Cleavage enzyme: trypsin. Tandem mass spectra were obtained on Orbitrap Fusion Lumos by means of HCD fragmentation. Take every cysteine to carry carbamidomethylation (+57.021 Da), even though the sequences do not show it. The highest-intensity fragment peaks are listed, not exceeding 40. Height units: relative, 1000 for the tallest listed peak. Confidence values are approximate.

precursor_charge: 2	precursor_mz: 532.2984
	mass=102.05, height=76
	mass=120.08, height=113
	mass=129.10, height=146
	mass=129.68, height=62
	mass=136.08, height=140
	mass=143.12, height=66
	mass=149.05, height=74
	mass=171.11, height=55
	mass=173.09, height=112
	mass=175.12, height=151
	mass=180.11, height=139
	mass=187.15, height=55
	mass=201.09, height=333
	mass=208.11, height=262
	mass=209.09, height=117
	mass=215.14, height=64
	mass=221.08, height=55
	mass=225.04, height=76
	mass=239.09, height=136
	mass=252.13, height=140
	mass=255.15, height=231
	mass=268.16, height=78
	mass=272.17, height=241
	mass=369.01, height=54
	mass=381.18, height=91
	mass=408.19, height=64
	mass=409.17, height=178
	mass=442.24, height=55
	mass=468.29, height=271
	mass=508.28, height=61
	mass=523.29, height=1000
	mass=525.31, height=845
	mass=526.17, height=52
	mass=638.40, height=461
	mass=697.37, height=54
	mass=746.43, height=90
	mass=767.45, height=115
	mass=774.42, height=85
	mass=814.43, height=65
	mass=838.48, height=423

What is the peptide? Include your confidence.
QPAELGPVPR [very strong]

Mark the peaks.
y1: 175.12
y2: 272.17
y4: 468.29
y5: 525.31
y6: 638.40
y8: 838.48
y2-NH3: 255.15
b2-H2O: 208.11
b2-NH3: 209.09
b4-H2O: 408.19
b4-NH3: 409.17
b8-H2O: 774.42
prec-H2O++: 523.29
LG-CO internal: 143.12
LG internal: 171.11
AE-CO internal: 173.09
AE internal: 201.09
LGP internal: 268.16
imm E: 102.05

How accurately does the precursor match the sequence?
theoretical_mz=532.2984; error=+0.1 ppm.

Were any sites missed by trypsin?
Missed sites: 0.